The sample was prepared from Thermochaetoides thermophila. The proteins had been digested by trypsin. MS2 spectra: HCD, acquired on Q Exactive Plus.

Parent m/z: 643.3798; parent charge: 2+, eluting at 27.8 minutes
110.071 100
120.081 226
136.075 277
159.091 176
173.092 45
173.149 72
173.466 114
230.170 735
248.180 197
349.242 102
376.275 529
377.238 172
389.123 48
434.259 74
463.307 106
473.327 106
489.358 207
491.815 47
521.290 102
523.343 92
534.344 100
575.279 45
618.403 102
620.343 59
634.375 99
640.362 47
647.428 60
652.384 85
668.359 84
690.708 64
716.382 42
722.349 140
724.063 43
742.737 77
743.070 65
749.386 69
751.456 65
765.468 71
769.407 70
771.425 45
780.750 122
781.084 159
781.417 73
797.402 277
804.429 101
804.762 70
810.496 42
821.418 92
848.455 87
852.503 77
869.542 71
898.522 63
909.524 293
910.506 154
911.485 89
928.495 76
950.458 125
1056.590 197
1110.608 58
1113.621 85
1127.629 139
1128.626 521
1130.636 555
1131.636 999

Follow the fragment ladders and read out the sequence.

With a charge of 2+, the precursor at m/z 643.3798 amounts to 1284.745 Da as a neutral molecule.

y series (read from the C-terminus; start 19.018, water plus a proton):
y1 376.275: +357.257 = K(+229.16)
y2 489.358: +113.083 = L/I
y3 618.403: +129.045 = E
y4 765.468: +147.065 = F
y5 852.503: +87.035 = S
y6 909.524: +57.021 = G
Intact peptide (MH+) less the final y ion: 376.23 = F with the terminal +229.16

b series | from N-terminus | start H+ (1.007):
b1 377.238: +376.231 = F with the terminal +229.16
b2 434.259: +57.021 = G
b3 521.290: +87.031 = S
b4 668.359: +147.069 = F
b5 797.402: +129.043 = E
End of the b ladder to MH+ - H2O: 470.34 = perhaps K(+229.16) + L/I (order unknown)

(tmt)-FGSFELK(tmt) is the matched peptide, and its calculated mass is 1284.748 Da. The ladders do not distinguish L from I.

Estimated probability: 0.99
Fragment matches: 376.275 y1, 489.358 y2, 618.403 y3, 765.468 y4, 852.503 y5, 909.524 y6, 377.238 b1, 434.259 b2, 521.290 b3, 668.359 b4, 797.402 b5, 349.242 a1, 640.362 a4, 769.407 a5, 634.375 precursor-H2O++, 120.081 imm F, 230.170 intact tag